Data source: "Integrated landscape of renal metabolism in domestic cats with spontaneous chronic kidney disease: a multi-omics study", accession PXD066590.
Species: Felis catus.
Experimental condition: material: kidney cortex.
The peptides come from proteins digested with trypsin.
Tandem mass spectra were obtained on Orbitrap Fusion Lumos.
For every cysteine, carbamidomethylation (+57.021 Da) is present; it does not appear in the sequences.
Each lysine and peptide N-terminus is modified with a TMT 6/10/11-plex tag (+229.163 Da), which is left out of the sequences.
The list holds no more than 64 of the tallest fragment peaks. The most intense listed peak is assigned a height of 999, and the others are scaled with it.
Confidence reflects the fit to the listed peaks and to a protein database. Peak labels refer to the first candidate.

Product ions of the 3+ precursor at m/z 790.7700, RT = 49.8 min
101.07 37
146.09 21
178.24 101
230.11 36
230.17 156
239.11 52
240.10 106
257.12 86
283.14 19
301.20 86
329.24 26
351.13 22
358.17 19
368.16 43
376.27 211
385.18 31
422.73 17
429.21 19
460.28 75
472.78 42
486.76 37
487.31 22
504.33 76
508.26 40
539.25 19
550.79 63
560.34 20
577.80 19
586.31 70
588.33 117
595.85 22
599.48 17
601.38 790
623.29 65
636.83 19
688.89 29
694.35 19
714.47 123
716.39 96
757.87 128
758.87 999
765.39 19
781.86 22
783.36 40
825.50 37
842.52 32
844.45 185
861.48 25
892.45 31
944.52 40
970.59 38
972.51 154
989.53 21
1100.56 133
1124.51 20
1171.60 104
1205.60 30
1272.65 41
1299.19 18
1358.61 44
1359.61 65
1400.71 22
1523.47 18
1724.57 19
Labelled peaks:
y1+ +K: 376.27
y2+ +Q: 504.33
y3+ +P: 601.38
y3++: 301.20
y4+ +L: 714.47
y5+ +Q: 842.52
y6+ +Q: 970.59
b1+ +V: 329.24
b2+ +M: 460.28
b3+ +Q: 588.33
b4+ +Q: 716.39
b5+ +Q: 844.45
b6+ +Q: 972.51
b7+ +Q: 1100.56
b8+ +A: 1171.60
b9+ +T: 1272.65
b10+ +Q: 1400.71
y2-NH3+: 487.31
y5-NH3+: 825.50
a3+: 560.34
a6+: 944.52
TQ internal: 230.11
QQ internal: 257.12
TQQ internal: 358.17
QQQ internal: 385.18
QQAT internal: 429.21
imm Q: 101.07
intact tag: 230.17
Top candidate: VMQQQQQATQQQLPQK
Certainty: 0.99
Chemical formula: C95[13C]8H174N28[15N]2O31S; Monoisotopic mass: 2369.2891 Da; Mass error: -0.4 ppm; Bonds covered: 15 of 15; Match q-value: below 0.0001; Precursor neutral mass: 2369.288 Da; Residues whose order the peaks leave open: none